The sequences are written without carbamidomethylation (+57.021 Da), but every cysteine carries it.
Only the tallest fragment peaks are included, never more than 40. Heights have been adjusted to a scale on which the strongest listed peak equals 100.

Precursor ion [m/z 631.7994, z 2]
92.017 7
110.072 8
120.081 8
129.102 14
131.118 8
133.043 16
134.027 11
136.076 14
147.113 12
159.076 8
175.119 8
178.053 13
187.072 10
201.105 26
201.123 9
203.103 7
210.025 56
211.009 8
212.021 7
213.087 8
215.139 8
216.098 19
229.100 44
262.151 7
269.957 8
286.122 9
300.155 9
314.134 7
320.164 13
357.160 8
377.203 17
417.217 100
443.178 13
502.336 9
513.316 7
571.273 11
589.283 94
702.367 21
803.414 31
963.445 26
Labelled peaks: {"147.113": "y1+ +K", "377.203": "y3+ +TE", "589.283": "y5+ +PD", "702.367": "y6+ +L", "803.414": "y7+ +T", "963.445": "y8+ +C", "187.072": "b2+ +AD", "300.155": "b3+ +I", "129.102": "y1-H2O+", "571.273": "y5-H2O+", "159.076": "a2+", "314.134": "PDT internal", "443.178": "PDTE internal", "133.043": "immonium C(cam)"}
Peptide candidates:
1. ADICTLPDTEK: 99%
Mods: only the fixed ones
Formula: C52H87N13O21S
Calculated mass: 1261.5860 Da
Precursor mass error: -1.4 ppm
Explained intensity: 40%
Source protein: Albumin (ALB, P02769)
Peptide ends: one end was not made by the enzyme
Order taken from the database: A1-D2, P7-D8, T9-E10

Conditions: The sample was prepared from Homo sapiens. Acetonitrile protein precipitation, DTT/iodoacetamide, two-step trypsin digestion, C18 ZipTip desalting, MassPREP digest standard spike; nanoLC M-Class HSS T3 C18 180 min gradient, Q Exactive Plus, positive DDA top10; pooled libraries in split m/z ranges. Sample details: material: eccrine sweat; clinical group: healthy. Digestion enzyme: trypsin. Acquisition was done on Q Exactive Plus. The software merged each recognised isotope cluster into one peak at charge 1.